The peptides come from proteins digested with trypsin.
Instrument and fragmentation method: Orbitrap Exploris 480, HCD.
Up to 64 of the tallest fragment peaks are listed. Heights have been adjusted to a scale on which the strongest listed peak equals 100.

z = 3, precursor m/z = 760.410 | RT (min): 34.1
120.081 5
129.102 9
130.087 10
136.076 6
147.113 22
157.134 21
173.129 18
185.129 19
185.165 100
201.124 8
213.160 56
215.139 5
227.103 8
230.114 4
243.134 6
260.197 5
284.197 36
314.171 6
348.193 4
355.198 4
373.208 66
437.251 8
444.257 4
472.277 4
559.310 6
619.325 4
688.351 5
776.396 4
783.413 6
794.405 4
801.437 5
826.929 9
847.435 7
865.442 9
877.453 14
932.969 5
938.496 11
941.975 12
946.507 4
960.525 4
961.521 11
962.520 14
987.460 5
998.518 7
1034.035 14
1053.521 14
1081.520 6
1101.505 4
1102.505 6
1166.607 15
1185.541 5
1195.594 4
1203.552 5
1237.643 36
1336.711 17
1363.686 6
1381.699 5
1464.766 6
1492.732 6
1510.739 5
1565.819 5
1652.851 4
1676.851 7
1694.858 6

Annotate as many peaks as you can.
ion	m/z
a2	185.165
y3	373.208
b2	213.160
b3	284.197
y11	1237.643
y1	147.113
int IA-CO	157.134
int IA	185.129
y12	1336.711
y10	1166.607
y16++	877.453
y9	1053.521
y19++	1034.035
y17++	941.975
y8	938.496
y1-NH3	130.087
y15++	826.929
y1-H2O	129.102
int PE	227.103
y18++	998.518
int LE	243.134
y14++	783.413
y5	559.310
int ALE	314.171
y13	1464.766
y14	1565.819
y17-H2O++	932.969
y7	801.437
int LE-CO	215.139
y6	688.351
int TQ	230.114
y3-H2O	355.198
y15	1652.851
y11++	619.325
y4	472.277

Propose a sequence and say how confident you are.
1. VIALETSTQVALDHLESVPEK	99%